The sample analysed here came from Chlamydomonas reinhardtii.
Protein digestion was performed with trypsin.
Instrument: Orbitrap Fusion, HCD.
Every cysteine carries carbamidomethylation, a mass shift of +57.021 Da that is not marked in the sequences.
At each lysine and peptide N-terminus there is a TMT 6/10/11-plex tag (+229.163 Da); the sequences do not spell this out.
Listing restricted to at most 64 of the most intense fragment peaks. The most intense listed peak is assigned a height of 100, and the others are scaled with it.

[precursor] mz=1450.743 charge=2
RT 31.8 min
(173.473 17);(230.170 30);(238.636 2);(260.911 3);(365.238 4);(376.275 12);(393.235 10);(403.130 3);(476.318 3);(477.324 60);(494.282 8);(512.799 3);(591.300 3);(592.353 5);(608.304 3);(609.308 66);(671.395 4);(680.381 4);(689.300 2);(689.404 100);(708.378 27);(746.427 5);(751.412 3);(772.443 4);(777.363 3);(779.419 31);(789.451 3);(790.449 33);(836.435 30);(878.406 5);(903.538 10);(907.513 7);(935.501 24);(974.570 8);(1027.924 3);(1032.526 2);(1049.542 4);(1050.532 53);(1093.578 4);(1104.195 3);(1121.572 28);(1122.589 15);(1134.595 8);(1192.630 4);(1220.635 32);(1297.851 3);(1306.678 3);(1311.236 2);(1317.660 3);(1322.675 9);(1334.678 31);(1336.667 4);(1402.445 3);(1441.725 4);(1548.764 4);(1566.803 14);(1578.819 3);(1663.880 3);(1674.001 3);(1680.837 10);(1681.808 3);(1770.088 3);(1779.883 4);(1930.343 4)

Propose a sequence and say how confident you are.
{"YTDVAGVDAVNPFTSCALTPDTK": "99%"}

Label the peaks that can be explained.
- cleaved tag, 230.170
- a1, 365.238
- y1, 376.275
- b1, 393.235
- y2, 477.324
- b2, 494.282
- b3-H2O, 591.300
- y3, 592.353
- b3, 609.308
- y4-H2O, 671.395
- a4, 680.381
- y4, 689.404
- b4, 708.378
- y5-H2O, 772.443
- b5, 779.419
- y5, 790.449
- b6, 836.435
- y6, 903.538
- a7, 907.513
- b7, 935.501
- y7, 974.570
- b8-H2O, 1032.526
- b8, 1050.532
- a9, 1093.578
- b9, 1121.572
- y8, 1134.595
- b10, 1220.635
- a11, 1306.678
- b11-NH3, 1317.660
- y10, 1322.675
- b11, 1334.678
- precursor-H2O^2, 1441.725
- y12, 1566.803
- b13, 1578.819
- y13, 1680.837

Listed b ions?
b1, b2, b3, b4, b5, b6, b7, b8, b9, b10, b11 and b13.